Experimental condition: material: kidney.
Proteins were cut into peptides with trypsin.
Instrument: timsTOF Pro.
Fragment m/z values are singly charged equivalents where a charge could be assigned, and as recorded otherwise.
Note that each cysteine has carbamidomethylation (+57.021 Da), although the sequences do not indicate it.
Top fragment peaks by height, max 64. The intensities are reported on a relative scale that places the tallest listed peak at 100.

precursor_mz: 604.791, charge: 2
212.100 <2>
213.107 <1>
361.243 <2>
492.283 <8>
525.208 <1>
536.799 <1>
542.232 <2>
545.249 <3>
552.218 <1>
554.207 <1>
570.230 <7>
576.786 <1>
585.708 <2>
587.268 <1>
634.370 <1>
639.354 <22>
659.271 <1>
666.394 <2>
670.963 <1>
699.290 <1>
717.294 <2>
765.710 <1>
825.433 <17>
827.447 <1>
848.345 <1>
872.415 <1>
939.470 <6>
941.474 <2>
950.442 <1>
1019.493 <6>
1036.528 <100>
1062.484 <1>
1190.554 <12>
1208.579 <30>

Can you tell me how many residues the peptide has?
Its length is 9 residues.

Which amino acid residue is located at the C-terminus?
The residue is lysine (K).

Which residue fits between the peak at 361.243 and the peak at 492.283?
The observed gap, 131.040, agrees with the residue mass of methionine (M), 131.040.

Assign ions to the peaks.
- y2, 361.24
- y3, 492.28
- a5, 542.23
- PNWF internal, 545.25
- b5-H2O, 552.22
- b5, 570.23
- y4, 639.35
- b6-H2O, 699.29
- b6, 717.29
- y5, 825.43
- b7, 848.35
- y6, 939.47
- y7-NH3, 1019.49
- y7, 1036.53
- b8, 1062.48
- parent, 1208.58

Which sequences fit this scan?
GDPNWFMK(hib)K - 90%